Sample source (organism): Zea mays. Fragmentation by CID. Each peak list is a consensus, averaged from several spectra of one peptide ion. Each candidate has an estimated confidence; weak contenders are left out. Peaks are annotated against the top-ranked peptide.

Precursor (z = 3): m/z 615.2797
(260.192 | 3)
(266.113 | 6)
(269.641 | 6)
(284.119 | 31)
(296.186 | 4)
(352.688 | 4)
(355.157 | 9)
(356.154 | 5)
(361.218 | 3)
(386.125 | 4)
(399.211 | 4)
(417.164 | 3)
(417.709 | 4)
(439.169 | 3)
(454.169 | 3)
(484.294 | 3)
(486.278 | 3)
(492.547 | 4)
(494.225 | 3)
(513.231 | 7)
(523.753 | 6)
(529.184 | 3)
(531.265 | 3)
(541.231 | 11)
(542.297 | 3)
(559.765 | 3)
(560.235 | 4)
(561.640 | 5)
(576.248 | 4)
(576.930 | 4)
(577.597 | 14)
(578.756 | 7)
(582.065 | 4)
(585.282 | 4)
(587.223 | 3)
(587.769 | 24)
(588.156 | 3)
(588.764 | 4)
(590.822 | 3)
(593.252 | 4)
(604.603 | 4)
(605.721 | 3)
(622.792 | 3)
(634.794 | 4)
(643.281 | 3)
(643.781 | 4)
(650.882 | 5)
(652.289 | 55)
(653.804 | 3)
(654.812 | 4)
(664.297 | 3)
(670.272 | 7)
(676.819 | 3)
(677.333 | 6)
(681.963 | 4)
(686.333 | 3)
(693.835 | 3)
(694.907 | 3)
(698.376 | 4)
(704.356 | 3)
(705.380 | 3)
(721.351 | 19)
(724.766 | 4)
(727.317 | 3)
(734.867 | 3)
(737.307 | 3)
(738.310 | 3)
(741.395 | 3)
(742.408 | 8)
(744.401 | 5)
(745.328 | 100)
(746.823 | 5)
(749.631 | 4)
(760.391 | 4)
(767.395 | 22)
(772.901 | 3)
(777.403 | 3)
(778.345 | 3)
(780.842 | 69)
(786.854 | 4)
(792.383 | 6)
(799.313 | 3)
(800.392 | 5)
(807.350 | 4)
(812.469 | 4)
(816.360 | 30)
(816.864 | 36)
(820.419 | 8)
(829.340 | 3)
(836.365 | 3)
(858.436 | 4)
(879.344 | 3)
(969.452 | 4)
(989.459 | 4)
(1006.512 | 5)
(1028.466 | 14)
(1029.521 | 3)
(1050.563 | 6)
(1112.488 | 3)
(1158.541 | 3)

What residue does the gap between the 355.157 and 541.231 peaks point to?
The gap amounts to 186.074; the matching residue is tryptophan (W) at residue mass 186.079.

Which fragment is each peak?
352.688: y5(2+); 587.769: y9(2+); 652.289: y10(2+); 745.328: y11(2+); 780.842: y12(2+); 816.360: y13(2+); 576.930: y14(3+); 284.119: b3; 355.157: b4; 541.231: b5; 670.272: b6; 799.313: b7; 1028.466: y8-NH3; 578.756: y9-H2O(2+); 643.281: y10-H2O(2+); 643.781: y10-NH3(2+); 807.350: y13-H2O(2+); 266.113: b3-H2O; 513.231: a5; 356.154: b4+i; 816.864: y13(2+)+i

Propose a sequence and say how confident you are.
DPAAWEEPDEFRPER
Confidence: 0.99
Close rivals: none close